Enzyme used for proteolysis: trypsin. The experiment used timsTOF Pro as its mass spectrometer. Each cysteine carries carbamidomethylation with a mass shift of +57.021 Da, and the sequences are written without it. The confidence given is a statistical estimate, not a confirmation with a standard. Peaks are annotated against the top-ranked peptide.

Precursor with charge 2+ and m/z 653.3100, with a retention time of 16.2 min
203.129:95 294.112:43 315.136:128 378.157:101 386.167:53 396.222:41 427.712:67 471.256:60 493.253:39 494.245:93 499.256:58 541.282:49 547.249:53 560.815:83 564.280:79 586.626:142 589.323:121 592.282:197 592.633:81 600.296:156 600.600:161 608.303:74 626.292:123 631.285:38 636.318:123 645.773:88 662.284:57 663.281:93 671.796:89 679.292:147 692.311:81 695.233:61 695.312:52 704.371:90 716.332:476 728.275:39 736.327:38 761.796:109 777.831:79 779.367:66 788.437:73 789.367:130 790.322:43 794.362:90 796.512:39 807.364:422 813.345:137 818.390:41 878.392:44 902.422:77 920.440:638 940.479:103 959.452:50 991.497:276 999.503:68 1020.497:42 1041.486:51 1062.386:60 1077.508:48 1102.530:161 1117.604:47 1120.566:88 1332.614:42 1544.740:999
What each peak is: y7 920.440, y6 807.364, y8 991.497, y9-NH3 1102.530, y5 679.292, y6-H2O 789.367, b3 315.136, y4 564.280, y7-H2O 902.422, a5 471.256, b5 499.256, y5-NH3 662.284, y4-NH3 547.249, b4 386.167, y6-NH3 790.322
Leading candidate: GEQALQDAW[+31.9898]QK
Confidence: probable, 85%
Also possible: nothing close
Mods: dioxidation on W9 | Share of listed intensity explained: 31% | Backbone bonds with an ion: 5 of 10 | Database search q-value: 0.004 | Neutral mass: 1304.605 Da